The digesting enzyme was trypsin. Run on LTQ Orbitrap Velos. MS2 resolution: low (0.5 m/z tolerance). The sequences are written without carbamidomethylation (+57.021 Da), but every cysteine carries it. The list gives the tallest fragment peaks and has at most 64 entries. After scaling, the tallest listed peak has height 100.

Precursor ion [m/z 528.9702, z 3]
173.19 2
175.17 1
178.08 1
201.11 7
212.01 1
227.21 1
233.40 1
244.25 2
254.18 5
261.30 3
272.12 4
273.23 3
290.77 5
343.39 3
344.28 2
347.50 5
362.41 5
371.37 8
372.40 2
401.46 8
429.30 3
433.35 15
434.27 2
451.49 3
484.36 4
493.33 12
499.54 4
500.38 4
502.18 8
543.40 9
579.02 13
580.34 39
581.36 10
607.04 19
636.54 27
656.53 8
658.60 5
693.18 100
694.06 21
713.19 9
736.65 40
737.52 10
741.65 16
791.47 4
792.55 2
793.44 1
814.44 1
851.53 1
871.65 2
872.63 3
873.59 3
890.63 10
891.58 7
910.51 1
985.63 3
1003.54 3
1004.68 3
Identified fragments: [(401.46, "y3 +LLR"), (658.60, "y6 +AAD"), (451.49, "y8(2+) +DK"), (579.02, "y11(2+) +AAL"), (636.54, "y12(2+) +D"), (693.18, "y13(2+) +L"), (736.65, "y14(2+) +S"), (201.11, "b2 +LS"), (429.30, "b4 +LD"), (500.38, "b5 +A"), (173.19, "a2"), (543.40, "y10(2+) or a6")]
Proposed sequence: LSLDAALDKAADLLR
Chance of being right: 0.99
Mods: none
Molecular formula: C69H121N19O23
Monoisotopic mass: 1583.8883 Da
Error: +0.3 ppm
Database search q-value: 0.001